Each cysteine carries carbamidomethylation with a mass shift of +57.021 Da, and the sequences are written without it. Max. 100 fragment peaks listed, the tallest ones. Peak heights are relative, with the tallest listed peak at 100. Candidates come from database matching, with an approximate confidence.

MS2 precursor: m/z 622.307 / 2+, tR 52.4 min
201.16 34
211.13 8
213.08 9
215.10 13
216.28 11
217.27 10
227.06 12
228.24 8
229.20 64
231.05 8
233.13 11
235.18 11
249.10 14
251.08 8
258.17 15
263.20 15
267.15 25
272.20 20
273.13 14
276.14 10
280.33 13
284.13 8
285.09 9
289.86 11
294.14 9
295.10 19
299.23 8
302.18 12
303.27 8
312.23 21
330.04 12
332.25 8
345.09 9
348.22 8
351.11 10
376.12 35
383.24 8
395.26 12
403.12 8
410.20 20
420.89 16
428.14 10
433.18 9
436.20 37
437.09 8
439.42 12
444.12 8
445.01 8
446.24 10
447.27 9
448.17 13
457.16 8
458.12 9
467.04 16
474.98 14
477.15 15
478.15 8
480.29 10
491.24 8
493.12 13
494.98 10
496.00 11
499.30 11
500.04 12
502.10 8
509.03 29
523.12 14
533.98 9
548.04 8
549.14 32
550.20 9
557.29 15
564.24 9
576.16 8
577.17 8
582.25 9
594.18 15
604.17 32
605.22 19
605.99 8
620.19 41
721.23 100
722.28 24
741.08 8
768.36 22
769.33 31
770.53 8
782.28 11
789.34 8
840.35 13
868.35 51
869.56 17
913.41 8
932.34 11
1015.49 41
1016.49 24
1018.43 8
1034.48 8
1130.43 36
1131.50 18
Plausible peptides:
  IDFFTALCEK - 99%
Share of listed intensity explained: 38%; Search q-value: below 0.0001; From protein: Transaminase BacF (bacF, P39643); Organism: Bacillus subtilis; Order not fixed by the main ion series: E9-K10
Fragment annotation: 201.16 a2, 211.13 b2-H2O, 229.20 b2, 276.14 y2, 348.22 a3, 376.12 b3, 436.20 y3, 437.09 y3 13C, 523.12 b4, 549.14 y4, 550.20 y4 13C, 620.19 y5, 721.23 y6, 722.28 y6 13C, 868.35 y7, 1015.49 y8, 1016.49 y8 13C, 1130.43 y9, 1131.50 y9 13C

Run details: The sample was sourced from Bacillus subtilis subsp. subtilis NCIB 3610 = ATCC 6051 = DSM 10. Experimental condition: strain: NCIB 3610; material: pellicle biofilm cells; time: 32 h. Enzyme used for proteolysis: trypsin. The spectra were recorded with HCD fragmentation. Fragments were measured at unit resolution, so match them within 0.5 m/z.